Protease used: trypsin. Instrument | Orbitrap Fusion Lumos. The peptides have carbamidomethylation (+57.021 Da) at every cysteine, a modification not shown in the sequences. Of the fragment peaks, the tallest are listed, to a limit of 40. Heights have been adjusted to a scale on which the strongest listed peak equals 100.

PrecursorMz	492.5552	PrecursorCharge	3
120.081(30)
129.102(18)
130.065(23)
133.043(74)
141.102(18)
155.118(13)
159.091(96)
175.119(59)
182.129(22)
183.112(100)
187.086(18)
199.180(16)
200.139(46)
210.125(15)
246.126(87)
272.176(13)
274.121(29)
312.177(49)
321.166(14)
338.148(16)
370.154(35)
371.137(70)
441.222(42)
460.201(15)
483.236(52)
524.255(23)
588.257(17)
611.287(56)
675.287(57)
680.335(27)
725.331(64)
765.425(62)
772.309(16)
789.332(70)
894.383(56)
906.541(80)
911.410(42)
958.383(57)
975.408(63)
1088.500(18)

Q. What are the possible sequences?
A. QVCLWNSM[Oxidation]EHR (99%)

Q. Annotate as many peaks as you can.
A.
133.043,immonium C(cam)
159.091,immonium W
175.119,y1
200.139,a2
210.125,b2-H2O
246.126,internal CL-CO
274.121,internal CL
312.177,y2
338.148,y5^2+
370.154,b3-H2O
371.137,b3-NH3
441.222,y3
460.201,internal CLW
483.236,b4-H2O
524.255,y4-CH4SO
588.257,y4
611.287,y5-CH4SO
675.287,y5
725.331,y6-CH4SO
772.309,y6-NH3
789.332,y6
911.410,y7-CH4SO
958.383,y7-NH3
975.408,y7
1088.500,y8

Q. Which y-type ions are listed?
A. y1, y2, y3, y4, y5, y6, y7 and y8.